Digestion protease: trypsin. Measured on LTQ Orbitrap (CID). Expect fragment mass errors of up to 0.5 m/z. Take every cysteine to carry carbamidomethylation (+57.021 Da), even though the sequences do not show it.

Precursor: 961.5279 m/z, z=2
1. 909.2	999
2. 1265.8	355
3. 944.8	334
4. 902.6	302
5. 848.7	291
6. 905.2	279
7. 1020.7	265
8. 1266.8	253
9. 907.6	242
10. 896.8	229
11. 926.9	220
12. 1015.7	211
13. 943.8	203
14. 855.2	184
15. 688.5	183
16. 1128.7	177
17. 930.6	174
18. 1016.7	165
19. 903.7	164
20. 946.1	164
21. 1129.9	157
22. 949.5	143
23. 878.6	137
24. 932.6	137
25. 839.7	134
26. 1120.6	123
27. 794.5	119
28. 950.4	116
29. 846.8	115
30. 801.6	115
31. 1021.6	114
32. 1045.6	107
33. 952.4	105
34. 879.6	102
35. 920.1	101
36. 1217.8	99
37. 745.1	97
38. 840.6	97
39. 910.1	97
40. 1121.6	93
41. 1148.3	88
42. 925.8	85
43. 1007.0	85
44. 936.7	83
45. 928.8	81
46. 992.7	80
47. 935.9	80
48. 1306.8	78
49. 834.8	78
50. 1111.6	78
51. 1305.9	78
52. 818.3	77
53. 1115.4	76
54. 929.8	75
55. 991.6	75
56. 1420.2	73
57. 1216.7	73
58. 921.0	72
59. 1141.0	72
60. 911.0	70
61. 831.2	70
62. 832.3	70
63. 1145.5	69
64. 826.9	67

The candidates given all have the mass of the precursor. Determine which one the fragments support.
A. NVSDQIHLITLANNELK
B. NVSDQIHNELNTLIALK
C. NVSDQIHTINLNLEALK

A, peptide NVSDQIHLITLANNELK. Matched b and y ions by option: 14 for A, 5 for B and 5 for C.

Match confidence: 90%
Matched peaks: y(6) 688.5 | b(7) 794.5 | y(7) 801.6 | y(15)^2+ 855.2 | y(8) 902.6 | y(8) isotope 903.7 | b(8) 907.6 | y(9) 1015.7 | y(9) isotope 1016.7 | b(9) 1020.7 | b(9) isotope 1021.6 | y(10)-NH3 1111.6 | y(10) 1128.7 | b(11)-H2O 1216.7 | b(11)-NH3 1217.8 | y(11) 1265.8 | y(11) isotope 1266.8 | b(12) 1305.9 | b(12) isotope 1306.8